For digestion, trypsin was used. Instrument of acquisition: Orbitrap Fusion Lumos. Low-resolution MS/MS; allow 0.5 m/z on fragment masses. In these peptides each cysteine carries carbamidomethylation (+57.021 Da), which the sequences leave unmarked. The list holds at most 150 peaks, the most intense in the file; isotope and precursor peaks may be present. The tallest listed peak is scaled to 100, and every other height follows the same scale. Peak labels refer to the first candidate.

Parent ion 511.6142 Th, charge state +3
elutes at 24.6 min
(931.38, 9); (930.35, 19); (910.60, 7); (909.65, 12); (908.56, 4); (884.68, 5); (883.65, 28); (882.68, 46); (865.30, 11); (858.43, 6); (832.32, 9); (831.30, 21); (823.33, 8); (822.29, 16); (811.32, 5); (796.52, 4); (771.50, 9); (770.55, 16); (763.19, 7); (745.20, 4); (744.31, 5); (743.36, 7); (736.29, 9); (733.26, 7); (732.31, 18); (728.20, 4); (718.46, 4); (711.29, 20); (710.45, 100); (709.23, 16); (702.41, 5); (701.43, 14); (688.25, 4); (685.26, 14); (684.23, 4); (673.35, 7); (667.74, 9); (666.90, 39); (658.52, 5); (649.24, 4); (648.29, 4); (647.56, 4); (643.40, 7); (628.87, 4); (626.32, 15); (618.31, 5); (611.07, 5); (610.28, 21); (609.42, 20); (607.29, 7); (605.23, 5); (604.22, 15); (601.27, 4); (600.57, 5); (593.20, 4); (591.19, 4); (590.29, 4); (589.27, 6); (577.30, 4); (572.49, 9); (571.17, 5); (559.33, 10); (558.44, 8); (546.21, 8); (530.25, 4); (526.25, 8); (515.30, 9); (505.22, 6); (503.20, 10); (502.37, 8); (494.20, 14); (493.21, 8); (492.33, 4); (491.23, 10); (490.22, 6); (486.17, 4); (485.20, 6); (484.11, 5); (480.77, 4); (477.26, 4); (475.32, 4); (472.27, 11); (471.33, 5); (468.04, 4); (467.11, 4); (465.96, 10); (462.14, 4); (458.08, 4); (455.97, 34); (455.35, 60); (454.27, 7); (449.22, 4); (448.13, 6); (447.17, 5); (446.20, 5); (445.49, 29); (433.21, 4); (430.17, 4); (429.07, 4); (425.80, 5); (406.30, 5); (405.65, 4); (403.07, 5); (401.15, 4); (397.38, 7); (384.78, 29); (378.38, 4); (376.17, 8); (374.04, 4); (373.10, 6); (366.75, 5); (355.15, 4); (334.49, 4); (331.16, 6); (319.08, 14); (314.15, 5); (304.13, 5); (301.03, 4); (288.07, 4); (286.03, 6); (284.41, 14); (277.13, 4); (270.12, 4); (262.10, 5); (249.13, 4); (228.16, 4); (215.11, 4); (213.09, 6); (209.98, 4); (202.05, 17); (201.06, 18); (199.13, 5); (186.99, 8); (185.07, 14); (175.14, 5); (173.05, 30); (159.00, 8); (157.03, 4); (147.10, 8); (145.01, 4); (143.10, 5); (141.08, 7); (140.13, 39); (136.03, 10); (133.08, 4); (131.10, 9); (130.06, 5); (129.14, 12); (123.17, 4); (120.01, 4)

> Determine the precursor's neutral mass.
1531.821 Da = 3 × (m/z − 1.00728).

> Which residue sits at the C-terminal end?
Arginine [R].

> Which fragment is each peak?
m/z 175.14: y1+
m/z 262.10: y2+
m/z 376.17: y3+
m/z 491.23: y4+
m/z 604.22: y5+
m/z 732.31: y6+
m/z 831.30: y7+
m/z 465.96: y8++
m/z 515.30: y9++
m/z 609.42: y11++
m/z 666.90: y12++
m/z 710.45: y13++
m/z 201.06: b2+
m/z 173.05: a2+
m/z 288.07: a3+
m/z 492.33: y4+ iso1
m/z 605.23: y5+ iso1
m/z 733.26: y6+ iso1
m/z 832.32: y7+ iso1

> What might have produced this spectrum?
ISDTSVVVKLDNSR
Match confidence: 0.99

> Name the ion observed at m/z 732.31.
The ion observed at m/z 732.31 is y6+. It represents the last 6 residues (KLDNSR), charge 1+.

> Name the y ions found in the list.
y1, y2, y3, y4, y5, y6, y7, y8, y9, y11, y12 and y13.